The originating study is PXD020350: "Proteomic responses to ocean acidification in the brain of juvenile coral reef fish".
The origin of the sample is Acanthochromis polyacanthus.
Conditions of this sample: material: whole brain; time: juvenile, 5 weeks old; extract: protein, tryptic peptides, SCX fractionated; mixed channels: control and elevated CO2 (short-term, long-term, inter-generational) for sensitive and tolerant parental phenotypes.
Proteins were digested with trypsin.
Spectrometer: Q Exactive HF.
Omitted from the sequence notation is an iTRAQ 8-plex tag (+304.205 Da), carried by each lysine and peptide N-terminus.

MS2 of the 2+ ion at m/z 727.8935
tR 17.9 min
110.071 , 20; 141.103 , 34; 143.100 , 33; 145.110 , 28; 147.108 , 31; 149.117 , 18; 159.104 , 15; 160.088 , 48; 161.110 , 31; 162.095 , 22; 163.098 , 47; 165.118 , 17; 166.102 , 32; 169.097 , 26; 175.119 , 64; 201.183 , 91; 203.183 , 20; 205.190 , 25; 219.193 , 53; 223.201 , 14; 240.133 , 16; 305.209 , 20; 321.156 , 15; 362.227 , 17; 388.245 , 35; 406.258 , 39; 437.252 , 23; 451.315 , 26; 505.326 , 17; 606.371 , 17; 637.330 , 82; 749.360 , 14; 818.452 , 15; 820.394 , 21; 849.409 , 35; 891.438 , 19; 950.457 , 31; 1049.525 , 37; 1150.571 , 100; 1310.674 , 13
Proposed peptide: TVTPDAEVYR
ID confidence: near certain
PTMs: only the fixed ones
Chemical formula: C57[13C]7H103N16[15N]O21
Monoisotopic mass: 1453.7720 Da
Precursor error: +0.3 ppm
Protein: TBC1 domain family member 24 (A0A3Q1FGR4)
Protein positions: 66-75
Protein's organism: Acanthochromis polyacanthus
Stretches of unproven order: P4-D5, A6-E7, V8-Y9
Assignments: y(5) at 637.33, y(1) at 175.12, b(1) at 406.26, y(9) at 1049.53, y(7) at 849.41, y(8) at 950.46, y(3) at 437.25, b(3) at 606.37, b(2) at 505.33, b(5) at 818.45, y(2)-NH3 at 321.16